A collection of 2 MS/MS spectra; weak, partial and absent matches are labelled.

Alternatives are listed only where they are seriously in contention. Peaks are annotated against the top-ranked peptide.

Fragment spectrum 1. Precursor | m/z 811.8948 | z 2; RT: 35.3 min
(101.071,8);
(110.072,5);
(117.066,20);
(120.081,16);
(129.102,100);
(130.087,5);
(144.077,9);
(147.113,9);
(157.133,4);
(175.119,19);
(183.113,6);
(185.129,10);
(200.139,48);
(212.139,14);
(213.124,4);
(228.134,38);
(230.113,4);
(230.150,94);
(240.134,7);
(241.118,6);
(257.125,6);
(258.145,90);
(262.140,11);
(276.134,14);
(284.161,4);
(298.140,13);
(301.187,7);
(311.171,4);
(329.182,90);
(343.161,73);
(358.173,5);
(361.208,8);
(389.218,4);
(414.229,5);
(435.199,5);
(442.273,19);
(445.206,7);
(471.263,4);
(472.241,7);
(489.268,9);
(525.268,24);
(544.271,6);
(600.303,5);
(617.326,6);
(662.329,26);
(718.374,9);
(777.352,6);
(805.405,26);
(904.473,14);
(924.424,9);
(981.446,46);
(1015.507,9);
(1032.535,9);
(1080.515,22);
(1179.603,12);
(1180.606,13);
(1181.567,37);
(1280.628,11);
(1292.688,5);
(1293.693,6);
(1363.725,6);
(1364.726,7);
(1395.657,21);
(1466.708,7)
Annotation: 129.102 is a1 | 258.145 is internal TVG | 343.161 is b3 | 200.139 is a2 | 981.446 is y8 | 228.134 is b2 | 1181.567 is y10 | 662.329 is y5 | 525.268 is b5-H2O | 1080.515 is y9 | 1395.657 is y12 | 175.119 is y1 | 120.081 is immonium F | 1280.628 is y11 | 924.424 is y7 | 101.071 is immonium Q | 240.134 is internal TVG-H2O | 1466.708 is y13 | 777.352 is y6 | 435.199 is y3
Matches:
- (cam)-VADVTVGFDQVMER, 0.80
Observed mass: 1621.775 Da

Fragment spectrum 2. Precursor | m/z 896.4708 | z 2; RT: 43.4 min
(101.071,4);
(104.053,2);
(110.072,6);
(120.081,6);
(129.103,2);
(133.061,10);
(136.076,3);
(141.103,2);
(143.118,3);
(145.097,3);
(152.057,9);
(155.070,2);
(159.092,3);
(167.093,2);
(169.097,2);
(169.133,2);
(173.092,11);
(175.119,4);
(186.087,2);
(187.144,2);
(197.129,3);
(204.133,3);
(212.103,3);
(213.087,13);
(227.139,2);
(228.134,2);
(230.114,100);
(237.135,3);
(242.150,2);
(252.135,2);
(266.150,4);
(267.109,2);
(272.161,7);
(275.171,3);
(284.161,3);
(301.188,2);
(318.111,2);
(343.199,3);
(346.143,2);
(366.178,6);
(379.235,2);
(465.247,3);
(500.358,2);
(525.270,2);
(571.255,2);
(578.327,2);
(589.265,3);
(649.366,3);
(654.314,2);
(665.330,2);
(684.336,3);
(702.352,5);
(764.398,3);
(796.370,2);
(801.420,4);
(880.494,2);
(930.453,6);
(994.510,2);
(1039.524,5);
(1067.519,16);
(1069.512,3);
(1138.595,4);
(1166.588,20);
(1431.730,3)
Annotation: 230.114 is y2 | 1166.588 is b11 | 1067.519 is b10 | 213.087 is y2-NH3 | 173.092 is b2 | 133.061 is y1 | 272.161 is b3 | 930.453 is b9 | 366.178 is internal VEH | 110.072 is immonium H | 1039.524 is a10 | 702.352 is b7 | 266.150 is internal PVS-H2O | 1138.595 is a11 | 801.420 is b8 | 145.097 is a2 | 589.265 is b6 | 237.135 is internal HV | 343.199 is y3 | 684.336 is b7-H2O | 465.247 is internal VEHV | 212.103 is y2-H2O | 284.161 is internal PVS | 1431.730 is b14-H2O | 197.129 is internal VP | 318.111 is internal MDA | 169.133 is internal VP-CO | 267.109 is internal EH | 346.143 is internal VMD | 104.053 is immonium M | 571.255 is b6-H2O
Matches:
- TAVMDALVEHVPVSIPN, 0.99
Molecular formula: C79H130N20O25S
Calculated monoisotopic mass: 1790.9237 Da
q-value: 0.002
Observed mass: 1790.927 Da

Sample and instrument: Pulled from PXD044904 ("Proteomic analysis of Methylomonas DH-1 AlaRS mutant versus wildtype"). Sample origin: Methylomonas sp. Sample conditions: strain: DH-1; material: cells; medium: nitrate mineral salts medium with 20% methane. Protease: trypsin. The spectra come from Q Exactive Plus, and fragmentation was by HCD.